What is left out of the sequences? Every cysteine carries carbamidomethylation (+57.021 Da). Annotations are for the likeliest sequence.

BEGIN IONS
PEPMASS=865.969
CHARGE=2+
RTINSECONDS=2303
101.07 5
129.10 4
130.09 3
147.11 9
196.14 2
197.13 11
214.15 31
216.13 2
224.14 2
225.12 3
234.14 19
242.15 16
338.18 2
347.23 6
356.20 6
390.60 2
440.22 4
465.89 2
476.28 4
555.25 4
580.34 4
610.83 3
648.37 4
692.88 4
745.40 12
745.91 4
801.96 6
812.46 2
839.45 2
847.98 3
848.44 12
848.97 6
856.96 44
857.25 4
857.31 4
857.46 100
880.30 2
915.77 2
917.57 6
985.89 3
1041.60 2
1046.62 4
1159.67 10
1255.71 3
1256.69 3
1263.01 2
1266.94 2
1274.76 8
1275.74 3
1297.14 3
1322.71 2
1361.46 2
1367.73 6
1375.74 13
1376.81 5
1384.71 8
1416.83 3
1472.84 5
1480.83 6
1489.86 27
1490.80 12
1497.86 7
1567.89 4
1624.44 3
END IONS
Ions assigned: y1 +K at 147.11, y2 +S at 234.14, y3 +L at 347.23, y4 +E at 476.28, y6 +AT at 648.37, y10 at 1159.67, y10++ at 580.34, y12 +TD at 1375.74, y13++ +N at 745.40, b2 +QL at 242.15, b3 +N at 356.20, b12 at 1384.71, y1-H2O at 129.10, y1-NH3 at 130.09, y2-H2O at 216.13, y11-H2O at 1256.69, b2-H2O at 224.14, b2-NH3 at 225.12, b3-H2O at 338.18, b4-NH3 at 440.22, b5-NH3 at 555.25, a1 at 101.07, a2 at 214.15, p-H2O++ at 856.96, p-NH3++ at 857.46
Interpretation: QLNTDLELRATELSK
Estimated probability: 99%
Close rivals: none
Molecular formula: C73H127N21O27; Theoretical neutral mass: 1729.9210 Da; Cleavages seen: 8 of 14; Protein's organism: Homo sapiens; Order taken from the database: Q1-L2, T4-D5, L6-R9, A10-T11

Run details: The sample material stems from Homo sapiens. The protease here was trypsin. The fragments were produced by HCD.